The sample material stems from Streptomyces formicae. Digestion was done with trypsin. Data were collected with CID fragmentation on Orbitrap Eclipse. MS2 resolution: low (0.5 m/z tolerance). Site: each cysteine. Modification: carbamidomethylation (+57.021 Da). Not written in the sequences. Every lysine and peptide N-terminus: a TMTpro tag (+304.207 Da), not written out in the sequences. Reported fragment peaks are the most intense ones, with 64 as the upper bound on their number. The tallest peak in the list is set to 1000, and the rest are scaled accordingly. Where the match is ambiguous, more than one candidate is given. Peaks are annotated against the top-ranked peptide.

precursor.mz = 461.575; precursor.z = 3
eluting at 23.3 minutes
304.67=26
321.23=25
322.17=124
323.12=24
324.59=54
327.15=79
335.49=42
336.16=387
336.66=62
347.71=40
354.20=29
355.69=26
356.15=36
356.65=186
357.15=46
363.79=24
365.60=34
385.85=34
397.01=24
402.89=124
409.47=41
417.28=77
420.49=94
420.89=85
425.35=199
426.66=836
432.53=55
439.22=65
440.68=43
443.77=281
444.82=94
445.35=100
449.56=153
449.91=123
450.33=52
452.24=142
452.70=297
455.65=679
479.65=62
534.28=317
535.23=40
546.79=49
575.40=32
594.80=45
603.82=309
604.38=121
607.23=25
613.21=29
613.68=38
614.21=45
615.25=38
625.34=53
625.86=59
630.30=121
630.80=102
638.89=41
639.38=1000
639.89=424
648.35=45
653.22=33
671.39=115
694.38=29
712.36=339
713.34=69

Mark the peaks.
  712.36 y8
  356.65 y8(2+)
  425.35 y9(2+)
  534.28 b3
  671.39 b4
  336.16 b4(2+)
  603.82 b10(2+)
  639.38 b11(2+)
  426.66 b11(3+)
  630.30 b11-H2O(2+)
  455.65 parent-H2O(3+)
  535.23 b3 M+1
  713.34 y8 M+1

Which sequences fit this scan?
GGDHPRPAGGAS
Chance of being right: 99%